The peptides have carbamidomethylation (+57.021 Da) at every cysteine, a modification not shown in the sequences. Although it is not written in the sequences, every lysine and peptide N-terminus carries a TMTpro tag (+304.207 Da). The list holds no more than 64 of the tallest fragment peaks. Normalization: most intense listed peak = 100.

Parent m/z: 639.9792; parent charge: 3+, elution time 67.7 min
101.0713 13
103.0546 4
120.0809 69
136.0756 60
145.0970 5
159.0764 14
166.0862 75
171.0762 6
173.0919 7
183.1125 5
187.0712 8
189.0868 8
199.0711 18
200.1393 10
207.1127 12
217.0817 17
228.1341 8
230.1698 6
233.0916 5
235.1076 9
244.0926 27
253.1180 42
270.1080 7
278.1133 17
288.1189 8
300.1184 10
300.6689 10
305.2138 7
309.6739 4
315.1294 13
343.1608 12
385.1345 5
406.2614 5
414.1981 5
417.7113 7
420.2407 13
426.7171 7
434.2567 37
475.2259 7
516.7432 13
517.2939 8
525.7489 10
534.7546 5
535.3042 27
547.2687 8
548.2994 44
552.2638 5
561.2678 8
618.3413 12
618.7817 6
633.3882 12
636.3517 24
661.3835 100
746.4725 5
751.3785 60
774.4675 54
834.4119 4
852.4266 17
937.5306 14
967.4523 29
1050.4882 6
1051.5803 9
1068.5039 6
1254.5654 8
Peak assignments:
166.0862 → y1
253.1180 → y2
434.2567 → b1
535.3042 → b2
636.3517 → b3
751.3785 → b4
852.4266 → b5
967.4523 → b6
1068.5039 → b7
1254.5654 → b9
235.1076 → y2-H2O
517.2939 → b2-H2O
618.3413 → b3-H2O
834.4119 → b5-H2O
1050.4882 → b7-H2O
406.2614 → a1
145.0970 → internal TA-CO
159.0764 → internal AS
173.0919 → internal TA
187.0712 → internal AD
189.0868 → internal TD-CO
199.0711 → internal TD-H2O
200.1393 → internal QV-CO
217.0817 → internal TD
228.1341 → internal QV
244.0926 → internal DQ
270.1080 → internal DTA-H2O
288.1189 → internal DTA
315.1294 → internal ADQ
343.1608 → internal DQV
414.1981 → internal ADQV
101.0713 → Q immonium
120.0809 → F immonium
305.2138 → cleaved tag
Top candidate: ETTDTDTADQVIASF
Posterior probability: 99%
Mods: only the fixed ones | Calculated mass: 1916.9176 Da | Intensity explained: 57% | Bond coverage: 10 of 14 | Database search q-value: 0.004 | Protein: Alpha-actinin-4 (ACTN4, O43707) | Residues whose order the peaks leave open: A8-D9, Q10-A13

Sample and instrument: Derived from Homo sapiens. Sample conditions: strain: PC3; fraction: 18. The peptides result from digestion with trypsin. Spectra from Q Exactive, fragmentation method HCD.